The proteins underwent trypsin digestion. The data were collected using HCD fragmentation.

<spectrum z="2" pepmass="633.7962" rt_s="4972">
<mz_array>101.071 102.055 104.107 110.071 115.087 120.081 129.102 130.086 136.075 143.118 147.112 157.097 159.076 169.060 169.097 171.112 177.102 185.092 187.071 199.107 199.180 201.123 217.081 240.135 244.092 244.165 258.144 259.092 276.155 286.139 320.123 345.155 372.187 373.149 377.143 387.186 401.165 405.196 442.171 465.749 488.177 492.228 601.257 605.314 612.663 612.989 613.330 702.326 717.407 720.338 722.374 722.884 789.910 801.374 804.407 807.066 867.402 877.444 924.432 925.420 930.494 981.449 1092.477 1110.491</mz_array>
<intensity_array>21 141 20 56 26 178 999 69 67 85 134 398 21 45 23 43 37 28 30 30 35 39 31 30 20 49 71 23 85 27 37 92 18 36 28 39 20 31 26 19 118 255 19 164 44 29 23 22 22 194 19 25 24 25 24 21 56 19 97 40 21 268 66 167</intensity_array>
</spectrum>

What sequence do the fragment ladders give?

The precursor appears at m/z 633.7962 with charge 2+; its neutral mass is 1265.578 Da.

With water plus a proton (19.018) as the starting point, the y ladder from the C-terminus reads:
y1 147.112: +128.094 = K
y2 276.155: +129.043 = E
y3 405.196: +129.041 = E
y4 492.228: +87.032 = S
y5 605.314: +113.086 = L/I
y6 720.338: +115.024 = D
y7 867.402: +147.064 = F
y8 924.432: +57.030 = G
y9 981.449: +57.017 = G
y10 1110.491: +129.042 = E
From the last y ion up to MH+: 156.09 = maybe R, or G + V; order not shown

With a proton (1.007) as the starting point, the b ladder from the N-terminus reads:
b 157.097: +156.090 = maybe R, or G + V; order not shown
b 286.139: +129.042 = E

Reading, N- to C-terminus: [156.090]EGGFDLSEEK (unresolved stretches are given as masses). Read L as L or I.

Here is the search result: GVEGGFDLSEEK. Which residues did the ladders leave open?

156.090 Da is GV, whose residues add up to 156.090.
Total: 1265.578 Da calculated, 1265.578 Da from the precursor.

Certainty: 0.99
Explained peaks: 129.102 -> a2, 157.097 -> b2, 981.449 -> y9, 492.228 -> y4, 720.338 -> y6, 120.081 -> immonium F, 1110.491 -> y10, 605.314 -> y5, 102.055 -> immonium E, 147.112 -> y1, 924.432 -> y8, 276.155 -> y2, 258.144 -> a3, 130.086 -> y1-NH3, 1092.477 -> y10-H2O, 867.402 -> y7, 169.060 -> internal-EG-H2O, 387.186 -> y3-H2O, 201.123 -> internal-LS, 320.123 -> internal-GFD, 217.081 -> internal-SE, 405.196 -> y3, 187.071 -> internal-EG, 377.143 -> internal-GGFD, 286.139 -> b3, 259.092 -> internal-EE, 702.326 -> y6-H2O, 159.076 -> internal-EG-CO, 244.092 -> internal-EGG